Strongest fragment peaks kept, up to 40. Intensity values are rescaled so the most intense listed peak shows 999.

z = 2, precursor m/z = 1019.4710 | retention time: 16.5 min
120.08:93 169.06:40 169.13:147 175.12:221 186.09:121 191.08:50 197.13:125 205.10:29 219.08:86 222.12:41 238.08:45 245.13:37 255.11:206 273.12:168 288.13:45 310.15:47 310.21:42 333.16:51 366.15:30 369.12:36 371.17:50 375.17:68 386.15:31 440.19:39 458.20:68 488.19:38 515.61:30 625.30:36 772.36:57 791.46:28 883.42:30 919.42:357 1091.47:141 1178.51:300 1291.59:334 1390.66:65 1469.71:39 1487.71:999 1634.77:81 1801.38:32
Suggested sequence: GQSMFPVLSGDFFTYADR
Probability correct: 99%
Formula: C93H132N22O28S
Calculated monoisotopic mass: 2036.9302 Da
Share of listed intensity explained: 85%
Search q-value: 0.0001
Observed mass: 2036.927 Da
Matched peaks:
1487.71: y(13)
919.42: y(7)
1291.59: y(11)
1178.51: y(10)
175.12: y(1)
255.11: b(3)-H2O
273.12: b(3)
169.13: internal-PV-CO
1091.47: y(9)
197.13: internal-PV
186.09: b(2)
120.08: immonium F
219.08: internal-SM
1634.77: y(14)
1390.66: y(12)
772.36: y(6)
191.08: internal-SM-CO
310.21: internal-PVL
169.06: b(2)-NH3
1469.71: y(13)-H2O
245.13: a(3)
386.15: b(4)-H2O
366.15: internal-SMF
883.42: y(15)++

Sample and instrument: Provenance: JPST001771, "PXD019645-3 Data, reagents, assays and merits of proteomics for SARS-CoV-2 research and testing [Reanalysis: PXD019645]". Recorded for this sample: material: cells. Digested with trypsin. Data were collected on Orbitrap Fusion Lumos.